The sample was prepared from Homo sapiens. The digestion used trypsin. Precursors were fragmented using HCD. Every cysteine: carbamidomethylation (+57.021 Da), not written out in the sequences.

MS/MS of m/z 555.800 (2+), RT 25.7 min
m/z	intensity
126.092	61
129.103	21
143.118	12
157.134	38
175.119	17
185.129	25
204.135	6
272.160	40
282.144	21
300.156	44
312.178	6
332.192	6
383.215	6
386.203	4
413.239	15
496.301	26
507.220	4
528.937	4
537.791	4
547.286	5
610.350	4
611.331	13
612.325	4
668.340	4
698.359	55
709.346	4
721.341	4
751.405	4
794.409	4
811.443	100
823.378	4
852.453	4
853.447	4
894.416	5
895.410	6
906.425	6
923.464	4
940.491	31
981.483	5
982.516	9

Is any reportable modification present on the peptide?
Yes. Present: acetylation on the N-terminus.

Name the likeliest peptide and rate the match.
(ac)-KELSDIAHR
Estimated confidence: secure

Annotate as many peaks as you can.
a1 143.118, internal IA-CO 157.134, y1 175.119, internal IA 185.129, a2 272.160, b2-H2O 282.144, b2 300.156, y2 312.178, y3 383.215, b3 413.239, y4 496.301, p-NH3++ 547.286, y5 611.331, y6 698.359, y7-NH3 794.409, y7 811.443, y8-NH3 923.464, y8 940.491

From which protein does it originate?
Fructose-bisphosphate aldolase A (ALDOA, P04075), residues 14 to 22.

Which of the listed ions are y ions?
y1, y2, y3, y4, y5, y6, y7 and y8.

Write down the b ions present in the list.
b2 and b3.

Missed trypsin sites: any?
It contains 1, located after K1.